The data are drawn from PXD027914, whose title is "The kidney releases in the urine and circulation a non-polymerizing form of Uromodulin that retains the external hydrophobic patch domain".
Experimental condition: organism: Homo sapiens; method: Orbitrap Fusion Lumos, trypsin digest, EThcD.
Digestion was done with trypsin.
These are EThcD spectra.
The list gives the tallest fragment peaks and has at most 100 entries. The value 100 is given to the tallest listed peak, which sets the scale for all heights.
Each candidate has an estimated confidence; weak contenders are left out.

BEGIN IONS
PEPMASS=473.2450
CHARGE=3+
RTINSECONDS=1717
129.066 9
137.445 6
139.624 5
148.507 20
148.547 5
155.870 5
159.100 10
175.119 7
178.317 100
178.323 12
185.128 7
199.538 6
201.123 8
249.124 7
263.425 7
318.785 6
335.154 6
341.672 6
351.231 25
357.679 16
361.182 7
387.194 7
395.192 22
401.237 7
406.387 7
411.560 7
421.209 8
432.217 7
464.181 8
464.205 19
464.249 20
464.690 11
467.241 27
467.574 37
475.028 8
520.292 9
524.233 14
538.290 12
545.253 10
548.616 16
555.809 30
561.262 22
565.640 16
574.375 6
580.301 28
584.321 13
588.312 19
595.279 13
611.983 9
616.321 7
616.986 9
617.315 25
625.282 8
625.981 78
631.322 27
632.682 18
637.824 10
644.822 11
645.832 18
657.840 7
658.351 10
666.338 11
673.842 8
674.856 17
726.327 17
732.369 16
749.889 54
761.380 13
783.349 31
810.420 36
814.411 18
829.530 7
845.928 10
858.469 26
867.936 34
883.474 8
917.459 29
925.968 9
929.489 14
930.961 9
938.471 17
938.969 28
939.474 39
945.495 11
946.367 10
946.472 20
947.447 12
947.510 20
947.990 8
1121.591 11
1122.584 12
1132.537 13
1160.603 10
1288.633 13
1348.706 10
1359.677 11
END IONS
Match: AGNTAESIWANRK (confidence 0.99)
Mods: none
Molecular formula: C60H96N20O20
Calculated mass: 1416.7110 Da
Mass error: +1.5 ppm
Intensity explained: 19%
Bond coverage: 11 of 12
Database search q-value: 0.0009
Measured neutral mass: 1416.713 Da
Order not fixed by the main ion series: S7-I8
Annotated peaks: 588.312: y10 2+, 673.842: y12 2+, 401.237: z3, 201.123: z3 2+, 658.351: z5, 858.469: z7, 580.301: z10 2+, 129.066: b2, 361.182: c4, 432.217: c5, 561.262: c6, 761.380: c8, 947.447: c9, 1132.537: c11, 1288.633: c12, 644.822: c12 2+, 1160.603: z10+H, 467.241: precursor-H2O 3+, 467.574: precursor-H2O 3+ M+1